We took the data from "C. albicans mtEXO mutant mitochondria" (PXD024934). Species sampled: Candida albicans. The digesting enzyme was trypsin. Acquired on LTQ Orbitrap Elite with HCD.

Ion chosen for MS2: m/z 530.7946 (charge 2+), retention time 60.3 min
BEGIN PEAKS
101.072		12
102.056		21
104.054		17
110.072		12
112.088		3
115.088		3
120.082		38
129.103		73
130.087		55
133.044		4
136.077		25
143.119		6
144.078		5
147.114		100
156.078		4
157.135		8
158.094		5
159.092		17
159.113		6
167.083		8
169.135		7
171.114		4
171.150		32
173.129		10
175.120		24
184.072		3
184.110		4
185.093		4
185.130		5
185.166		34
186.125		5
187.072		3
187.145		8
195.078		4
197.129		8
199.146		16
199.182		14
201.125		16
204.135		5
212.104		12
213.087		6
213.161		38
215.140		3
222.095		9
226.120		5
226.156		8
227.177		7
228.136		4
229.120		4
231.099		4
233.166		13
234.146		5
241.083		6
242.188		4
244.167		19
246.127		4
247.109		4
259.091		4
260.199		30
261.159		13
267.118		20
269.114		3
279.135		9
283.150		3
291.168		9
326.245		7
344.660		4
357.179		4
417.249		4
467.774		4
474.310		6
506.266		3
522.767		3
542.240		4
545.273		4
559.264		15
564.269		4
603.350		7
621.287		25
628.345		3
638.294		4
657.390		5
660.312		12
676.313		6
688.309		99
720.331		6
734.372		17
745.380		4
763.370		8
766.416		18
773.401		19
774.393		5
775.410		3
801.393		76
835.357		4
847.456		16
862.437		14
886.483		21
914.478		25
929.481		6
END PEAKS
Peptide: VVVEQMDLK
Confidence in the match: 90%
PTMs: none; Theoretical neutral mass: 1059.5634 Da; Precursor mass error: +10.6 ppm; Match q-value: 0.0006; Taxon: Candida albicans
Fragment matches: 147.11 y1; 260.20 y2; 506.27 y4; 763.37 y6; 862.44 y7; 199.15 b2; 801.39 b7; 914.48 b8; 129.10 y1-H2O; 130.09 y1-NH3; 242.19 y2-H2O; 171.15 a2; 357.18 internal VEQ; 101.07 Imm-Q; 102.06 Imm-E; 104.05 Imm-M
Probably mixed in: VLLLGSGESGK, 2+, precursor 530.31. Ions: 204.14 y2; 213.16 b2; 291.17 y3; 326.25 b3; 564.27 y6; 621.29 y7; 734.37 y8; 847.46 y9